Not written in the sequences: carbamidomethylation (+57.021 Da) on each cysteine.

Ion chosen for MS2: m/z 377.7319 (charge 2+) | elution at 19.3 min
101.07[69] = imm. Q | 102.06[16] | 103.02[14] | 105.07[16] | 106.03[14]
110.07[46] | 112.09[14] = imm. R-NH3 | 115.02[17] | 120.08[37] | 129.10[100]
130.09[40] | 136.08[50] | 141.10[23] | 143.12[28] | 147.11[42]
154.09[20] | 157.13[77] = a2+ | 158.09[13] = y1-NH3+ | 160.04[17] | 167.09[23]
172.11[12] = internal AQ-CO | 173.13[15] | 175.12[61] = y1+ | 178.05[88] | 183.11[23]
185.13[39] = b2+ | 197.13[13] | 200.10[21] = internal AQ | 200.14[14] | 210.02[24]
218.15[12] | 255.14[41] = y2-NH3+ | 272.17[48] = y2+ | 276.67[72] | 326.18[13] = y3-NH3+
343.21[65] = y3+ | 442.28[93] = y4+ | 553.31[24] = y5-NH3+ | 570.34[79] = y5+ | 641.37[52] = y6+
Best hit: LAQVAPR [0.99]
Elemental formula: C33H59N11O9
Error: -0.6 ppm
Bond coverage: 6 of 6
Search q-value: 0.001
Taxon: Macrostomum lignano
Observed mass: 753.449 Da

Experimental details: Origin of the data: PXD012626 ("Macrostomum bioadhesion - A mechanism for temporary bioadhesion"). Source species: Macrostomum lignano. Sample details: strain: DV1; material: adhesive footprints. Proteolysis: trypsin. Instrument: Q Exactive; fragmentation: HCD.